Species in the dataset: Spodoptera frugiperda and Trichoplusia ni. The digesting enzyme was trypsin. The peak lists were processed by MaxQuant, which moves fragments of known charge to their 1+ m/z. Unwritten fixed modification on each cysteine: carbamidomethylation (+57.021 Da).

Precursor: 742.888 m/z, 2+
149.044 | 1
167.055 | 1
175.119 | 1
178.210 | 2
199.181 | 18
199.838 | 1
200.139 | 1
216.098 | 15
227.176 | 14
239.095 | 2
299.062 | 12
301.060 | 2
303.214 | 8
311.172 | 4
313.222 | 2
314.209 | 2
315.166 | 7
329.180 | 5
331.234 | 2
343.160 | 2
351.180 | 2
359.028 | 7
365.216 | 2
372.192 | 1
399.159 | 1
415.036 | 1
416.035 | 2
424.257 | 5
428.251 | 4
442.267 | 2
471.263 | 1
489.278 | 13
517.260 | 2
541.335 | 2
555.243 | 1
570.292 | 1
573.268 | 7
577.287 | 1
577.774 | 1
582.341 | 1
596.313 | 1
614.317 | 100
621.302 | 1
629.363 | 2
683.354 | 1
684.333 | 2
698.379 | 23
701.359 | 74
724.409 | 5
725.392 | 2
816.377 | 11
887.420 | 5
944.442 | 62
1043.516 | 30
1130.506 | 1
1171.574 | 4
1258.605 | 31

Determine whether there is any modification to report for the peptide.
No, none to report.

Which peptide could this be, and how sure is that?
ILSQVGADPDADRK
Probability correct: 99%

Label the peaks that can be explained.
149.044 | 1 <n/a>
167.055 | 1 <n/a>
175.119 | 1 <n/a>
178.210 | 2 <n/a>
199.181 | 18 <a2>
199.838 | 1 <n/a>
200.139 | 1 <n/a>
216.098 | 15 <SQ internal>
227.176 | 14 <b2>
239.095 | 2 <n/a>
299.062 | 12 <n/a>
301.060 | 2 <n/a>
303.214 | 8 <y2>
311.172 | 4 <LSQ-H2O internal>
313.222 | 2 <n/a>
314.209 | 2 <b3>
315.166 | 7 <SQV internal>
329.180 | 5 <LSQ internal>
331.234 | 2 <n/a>
343.160 | 2 <VGAD internal>
351.180 | 2 <n/a>
359.028 | 7 <n/a>
365.216 | 2 <n/a>
372.192 | 1 <n/a>
399.159 | 1 <n/a>
415.036 | 1 <n/a>
416.035 | 2 <n/a>
424.257 | 5 <b4-H2O>
428.251 | 4 <LSQV internal>
442.267 | 2 <b4>
471.263 | 1 <y4-H2O>
489.278 | 13 <y4>
517.260 | 2 <n/a>
541.335 | 2 <b5>
555.243 | 1 <n/a>
570.292 | 1 <n/a>
573.268 | 7 <n/a>
577.287 | 1 <y11-H2O++>
577.774 | 1 <y11-NH3++>
582.341 | 1 <n/a>
596.313 | 1 <n/a>
614.317 | 100 <n/a>
621.302 | 1 <n/a>
629.363 | 2 <n/a>
683.354 | 1 <y6-H2O>
684.333 | 2 <y6-NH3>
698.379 | 23 <n/a>
701.359 | 74 <y6>
724.409 | 5 <n/a>
725.392 | 2 <n/a>
816.377 | 11 <n/a>
887.420 | 5 <y8>
944.442 | 62 <y9>
1043.516 | 30 <y10>
1130.506 | 1 <n/a>
1171.574 | 4 <y11>
1258.605 | 31 <y12>

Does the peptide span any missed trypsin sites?
1, C-terminal to R13.

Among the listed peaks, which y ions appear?
y2, y4, y6, y8, y9, y10, y11 and y12.